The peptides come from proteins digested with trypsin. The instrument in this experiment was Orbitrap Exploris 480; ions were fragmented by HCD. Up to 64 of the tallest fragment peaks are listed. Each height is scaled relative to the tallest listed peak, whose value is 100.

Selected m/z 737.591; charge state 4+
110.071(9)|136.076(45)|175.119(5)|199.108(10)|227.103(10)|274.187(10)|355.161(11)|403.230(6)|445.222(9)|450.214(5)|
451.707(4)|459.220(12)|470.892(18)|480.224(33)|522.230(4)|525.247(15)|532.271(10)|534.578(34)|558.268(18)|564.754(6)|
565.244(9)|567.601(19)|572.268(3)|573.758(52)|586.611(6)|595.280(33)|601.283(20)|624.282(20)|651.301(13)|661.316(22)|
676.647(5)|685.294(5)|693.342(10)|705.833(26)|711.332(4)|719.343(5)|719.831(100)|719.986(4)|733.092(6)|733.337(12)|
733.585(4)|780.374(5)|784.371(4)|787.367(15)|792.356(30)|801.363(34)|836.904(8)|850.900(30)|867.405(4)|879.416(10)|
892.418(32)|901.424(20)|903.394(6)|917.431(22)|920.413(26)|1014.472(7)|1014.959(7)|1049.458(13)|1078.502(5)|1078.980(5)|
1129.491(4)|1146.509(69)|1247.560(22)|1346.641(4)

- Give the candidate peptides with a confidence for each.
  - GVNRHESHPETGHYVTPEQMEEEVR | 0.99

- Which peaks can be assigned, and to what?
  110.07 is immonium H, 136.08 is immonium Y, 175.12 is y1, 199.11 is int TP, 227.10 is int PE, 274.19 is y2, 355.16 is int PEQ, 403.23 is y3, 450.21 is b8-18^2, 451.71 is y7-18^2, 459.22 is b8^2, 480.22 is b13^3, 522.23 is int PETGH, 532.27 is y4, 534.58 is b14^3, 564.75 is y9-18^2, 565.24 is y9-17^2, 567.60 is b15^3, 572.27 is b10^2, 573.76 is y9^2, 601.28 is b16^3, 624.28 is y10^2, 651.30 is b12^2, 661.32 is y5, 676.65 is b18^3, 685.29 is int PETGHY, 693.34 is b6, 719.83 is b13^2, 733.09 is p-18^4, 733.34 is p-17^4, 733.59 is p-17^4 isotope, 780.37 is b7, 792.36 is y6, 801.36 is b14^2, 850.90 is b15^2, 892.42 is b16-18^2, 901.42 is b16^2, 903.39 is y7-17, 917.43 is b8, 920.41 is y7, 1049.46 is y8, 1078.50 is b19^2, 1129.49 is y9-17, 1146.51 is y9, 1247.56 is y10